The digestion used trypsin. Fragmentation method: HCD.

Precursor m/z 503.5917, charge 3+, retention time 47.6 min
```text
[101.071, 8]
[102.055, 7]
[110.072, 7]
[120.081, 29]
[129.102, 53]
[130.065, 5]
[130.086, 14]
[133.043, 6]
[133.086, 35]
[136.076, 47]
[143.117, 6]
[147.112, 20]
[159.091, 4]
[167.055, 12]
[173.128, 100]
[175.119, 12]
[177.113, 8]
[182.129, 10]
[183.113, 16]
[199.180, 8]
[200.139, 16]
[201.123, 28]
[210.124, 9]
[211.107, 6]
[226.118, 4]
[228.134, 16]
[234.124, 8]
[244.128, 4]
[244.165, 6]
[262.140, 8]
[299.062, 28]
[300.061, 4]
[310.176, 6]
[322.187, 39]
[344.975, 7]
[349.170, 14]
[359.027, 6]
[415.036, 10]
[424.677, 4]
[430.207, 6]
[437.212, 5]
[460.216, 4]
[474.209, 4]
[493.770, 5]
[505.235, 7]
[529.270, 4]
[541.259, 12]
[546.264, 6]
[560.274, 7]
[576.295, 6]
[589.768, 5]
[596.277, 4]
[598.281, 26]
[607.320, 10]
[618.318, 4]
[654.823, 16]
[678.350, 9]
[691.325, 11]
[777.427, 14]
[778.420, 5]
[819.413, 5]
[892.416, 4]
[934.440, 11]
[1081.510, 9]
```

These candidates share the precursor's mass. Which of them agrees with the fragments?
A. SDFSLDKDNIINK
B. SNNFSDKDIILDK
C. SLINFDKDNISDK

Chosen: C (SLINFDKDNISDK). Matched b and y ions by option: 2 for A, 2 for B and 12 for C.

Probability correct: 0.99
Identified fragments: 120.081 = Imm-F | 129.102 = y1-H2O | 130.086 = y1-NH3 | 147.112 = y1 | 173.128 = a2 | 183.113 = b2-H2O | 200.139 = int(IN-CO) | 201.123 = b2 | 228.134 = int(IN) | 244.128 = y2-H2O | 262.140 = y2 | 349.170 = y3 | 505.235 = int(NFDK) | 541.259 = y9^2+ | 576.295 = y5 | 589.768 = y10-NH3^2+ | 598.281 = y10^2+ | 654.823 = y11^2+ | 691.325 = y6 | 819.413 = y7 | 934.440 = y8 | 1081.510 = y9